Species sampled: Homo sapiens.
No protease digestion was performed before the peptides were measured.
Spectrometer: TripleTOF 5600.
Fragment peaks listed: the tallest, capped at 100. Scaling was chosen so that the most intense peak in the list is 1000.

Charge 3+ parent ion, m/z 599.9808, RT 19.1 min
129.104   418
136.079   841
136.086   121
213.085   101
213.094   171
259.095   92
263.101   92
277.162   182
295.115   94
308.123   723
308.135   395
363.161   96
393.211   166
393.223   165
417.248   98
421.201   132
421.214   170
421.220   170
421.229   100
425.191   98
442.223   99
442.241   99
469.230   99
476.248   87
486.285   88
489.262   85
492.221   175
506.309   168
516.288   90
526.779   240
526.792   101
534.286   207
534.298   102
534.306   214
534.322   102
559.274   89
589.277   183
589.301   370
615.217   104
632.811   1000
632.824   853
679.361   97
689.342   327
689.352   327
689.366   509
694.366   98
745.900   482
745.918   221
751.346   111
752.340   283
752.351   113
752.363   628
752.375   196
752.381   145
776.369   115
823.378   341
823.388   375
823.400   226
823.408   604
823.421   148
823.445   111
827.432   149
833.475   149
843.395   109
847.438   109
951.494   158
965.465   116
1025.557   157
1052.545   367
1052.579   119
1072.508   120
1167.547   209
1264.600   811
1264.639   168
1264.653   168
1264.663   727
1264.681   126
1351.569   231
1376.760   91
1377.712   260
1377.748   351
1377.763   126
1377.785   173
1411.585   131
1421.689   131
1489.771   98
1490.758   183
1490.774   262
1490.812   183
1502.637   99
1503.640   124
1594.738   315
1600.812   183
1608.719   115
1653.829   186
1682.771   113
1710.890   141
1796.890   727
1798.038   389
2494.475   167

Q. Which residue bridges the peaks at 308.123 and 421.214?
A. Difference 113.091, in line with leucine or isoleucine (L/I) (residue mass 113.084).

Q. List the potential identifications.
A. SGYLLPDTKAYGDRIE
How sure: 90%

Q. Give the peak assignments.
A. 136.079 is immonium Y, 308.123 is b3, 417.248 is y3, 421.214 is b4, 442.241 is internal GDRI, 476.248 is y8(2+), 492.221 is internal YGDR, 516.288 is b5-18, 526.779 is y9(2+), 534.298 is b5, 589.301 is y5, 632.811 is y11(2+), 689.352 is y12(2+), 745.900 is y13(2+), 752.363 is y6, 823.400 is y7, 827.432 is y14(2+), 847.438 is y15-17(2+), 951.494 is y8, 1052.545 is y9, 1167.547 is y10, 1264.600 is y11, 1377.712 is y12, 1490.774 is y13, 1653.829 is y14, 1710.890 is y15

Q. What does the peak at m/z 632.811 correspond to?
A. The peak at m/z 632.811 is the ion y11(2+), which here means the last 11 residues (PDTKAYGDRIE), charge 2+.

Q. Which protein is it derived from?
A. Endoplasmin (HSP90B1, P14625), residues 725 to 740.

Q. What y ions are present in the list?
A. y3, y5, y6, y7, y8, y9, y10, y11, y12, y13, y14 and y15.